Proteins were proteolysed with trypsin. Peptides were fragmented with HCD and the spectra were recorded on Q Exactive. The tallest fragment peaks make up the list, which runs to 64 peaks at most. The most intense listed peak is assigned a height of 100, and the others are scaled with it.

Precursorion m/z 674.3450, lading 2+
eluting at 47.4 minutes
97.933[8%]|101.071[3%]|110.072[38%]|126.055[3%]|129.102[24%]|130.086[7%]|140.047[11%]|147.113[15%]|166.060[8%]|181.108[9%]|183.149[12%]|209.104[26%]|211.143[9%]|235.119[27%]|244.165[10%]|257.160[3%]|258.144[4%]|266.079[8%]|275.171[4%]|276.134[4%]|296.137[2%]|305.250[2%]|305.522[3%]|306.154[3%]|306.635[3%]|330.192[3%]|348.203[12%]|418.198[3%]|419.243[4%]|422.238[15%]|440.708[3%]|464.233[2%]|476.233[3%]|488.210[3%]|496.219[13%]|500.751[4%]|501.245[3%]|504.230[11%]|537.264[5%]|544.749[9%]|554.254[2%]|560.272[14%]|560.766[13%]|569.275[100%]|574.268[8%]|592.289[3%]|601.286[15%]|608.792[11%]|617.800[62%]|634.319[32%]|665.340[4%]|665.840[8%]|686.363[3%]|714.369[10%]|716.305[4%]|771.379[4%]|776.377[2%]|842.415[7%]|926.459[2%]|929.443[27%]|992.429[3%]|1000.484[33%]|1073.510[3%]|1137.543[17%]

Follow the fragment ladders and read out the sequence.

Precursor m/z 674.3450 at 2+ works out to 1346.675 Da neutral mass.

We read the y series from the C-terminus, starting from water plus a proton (19.018):
y1 147.113: +128.095 = K
y2 275.171: +128.058 = Q
y3 422.238: +147.067 = F
y4 537.264: +115.026 = D
y5 634.319: +97.055 = P
y6 771.379: +137.060 = H
y7 842.415: +71.036 = A
y8 929.443: +87.028 = S
y9 1000.484: +71.041 = A
y10 1137.543: +137.059 = H
From the final y ion to the whole peptide (MH+): 210.14 = a gap that could be L/I + P

Reading from the N-terminal end, the b series starts at a proton (1.007):
b2 211.143: +210.136 = a gap that could be L/I + P
b3 348.203: +137.060 = H
b4 419.243: +71.040 = A
b ion 714.369: +295.126 = a stretch that the mass alone does not identify
b ion 1073.510: +359.141 = a stretch that the mass alone does not identify
How far from the last b ion to MH+ minus water? 256.16 = a gap that could be K + Q

Together the steps give <gap 210.136>HASAHPDFQK, with each open stretch written as its mass.

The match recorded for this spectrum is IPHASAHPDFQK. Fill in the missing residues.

210.136 Da is IP, whose residues add up to 210.137.
The whole peptide comes to 1346.673 Da, against 1346.675 measured.

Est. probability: 99%
Annotation:
ion	m/z
y1 +K	147.113
y2 +Q	275.171
y3 +F	422.238
y4 +D	537.264
y5 +P	634.319
y6 +H	771.379
y7 +A	842.415
y8 +S	929.443
y9 +A	1000.484
y9++	500.751
y10 +H	1137.543
y10++	569.275
y11++ +P	617.800
b2 +IP	211.143
b3 +H	348.203
b4 +A	419.243
b7 +SAH	714.369
b10 +PDF	1073.510
b11++ +Q	601.286
y1-H2O	129.102
y1-NH3	130.086
y2-H2O	257.160
y2-NH3	258.144
y10-H2O++	560.272
y10-NH3++	560.766
y11-H2O++	608.792
b3-H2O	330.192
b11-H2O++	592.289
a2	183.149
precursor-H2O++	665.340
internal HA-CO	181.108
internal HA	209.104
internal PH	235.119
internal FQ	276.134
internal HAS	296.137
internal PHA	306.154
internal PDFQ	488.210
imm Q	101.071
imm H	110.072